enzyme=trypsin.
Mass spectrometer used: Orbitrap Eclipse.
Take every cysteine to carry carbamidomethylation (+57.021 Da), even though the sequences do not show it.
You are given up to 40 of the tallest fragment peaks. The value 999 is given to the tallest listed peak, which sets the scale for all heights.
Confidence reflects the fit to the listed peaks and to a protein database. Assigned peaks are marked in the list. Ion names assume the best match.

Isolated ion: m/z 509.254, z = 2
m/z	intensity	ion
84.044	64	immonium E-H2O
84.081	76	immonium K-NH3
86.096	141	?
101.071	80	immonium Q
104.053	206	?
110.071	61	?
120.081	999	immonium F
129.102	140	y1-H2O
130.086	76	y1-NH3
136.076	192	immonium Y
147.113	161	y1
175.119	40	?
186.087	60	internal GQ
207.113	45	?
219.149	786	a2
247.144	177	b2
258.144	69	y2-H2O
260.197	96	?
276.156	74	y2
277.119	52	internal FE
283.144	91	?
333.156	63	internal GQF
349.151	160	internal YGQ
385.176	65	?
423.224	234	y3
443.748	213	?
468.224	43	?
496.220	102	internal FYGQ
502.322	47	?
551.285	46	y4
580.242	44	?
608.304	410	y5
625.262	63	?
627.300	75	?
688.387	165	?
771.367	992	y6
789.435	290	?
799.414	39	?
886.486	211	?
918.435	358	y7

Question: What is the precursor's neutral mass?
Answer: Neutral mass: 1016.493 Da; formula: (m/z − 1.00728) × 2.

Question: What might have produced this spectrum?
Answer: VFYGQFEK - 99%

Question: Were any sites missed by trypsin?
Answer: No, none.

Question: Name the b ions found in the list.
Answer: b2.

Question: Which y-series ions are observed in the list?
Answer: y1, y2, y3, y4, y5, y6 and y7.

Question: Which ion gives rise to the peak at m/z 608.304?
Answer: m/z 608.304: y5, the last 5 residues (GQFEK), charge 1+.